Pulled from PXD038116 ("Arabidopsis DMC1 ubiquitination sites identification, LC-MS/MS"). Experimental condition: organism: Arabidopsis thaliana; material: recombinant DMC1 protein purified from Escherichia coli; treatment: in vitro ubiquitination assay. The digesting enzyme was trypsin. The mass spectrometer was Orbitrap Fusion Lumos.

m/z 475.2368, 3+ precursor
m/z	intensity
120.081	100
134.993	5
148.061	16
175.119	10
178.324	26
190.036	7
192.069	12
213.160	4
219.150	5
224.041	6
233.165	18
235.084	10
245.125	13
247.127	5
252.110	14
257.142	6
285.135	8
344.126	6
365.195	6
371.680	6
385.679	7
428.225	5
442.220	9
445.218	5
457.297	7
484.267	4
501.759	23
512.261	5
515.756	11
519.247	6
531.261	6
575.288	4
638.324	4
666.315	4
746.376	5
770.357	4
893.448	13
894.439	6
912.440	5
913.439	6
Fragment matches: 120.081 = imm. F, 148.061 = y1+, 233.165 = a2+, 247.127 = y2+, 252.110 = int. NH, 257.142 = int. HF-CO, 285.135 = int. HF, 365.195 = int. LNH, 484.267 = a4+, 512.261 = b4+, 515.756 = b8++, 519.247 = int. HPHF, 531.261 = y4+, 666.315 = int. PHFHF, 746.376 = b6+, 893.448 = b7+, 894.439 = y7-H2O+, 912.440 = y7+, 913.439 = y7+ isotope
Best candidate: FLNHPHFHFVE
Reliability: near certain
Modifications: none
Molecular formula: C70H90N18O15
Monoisotopic mass: 1422.6833 Da
Precursor error: +3.7 ppm
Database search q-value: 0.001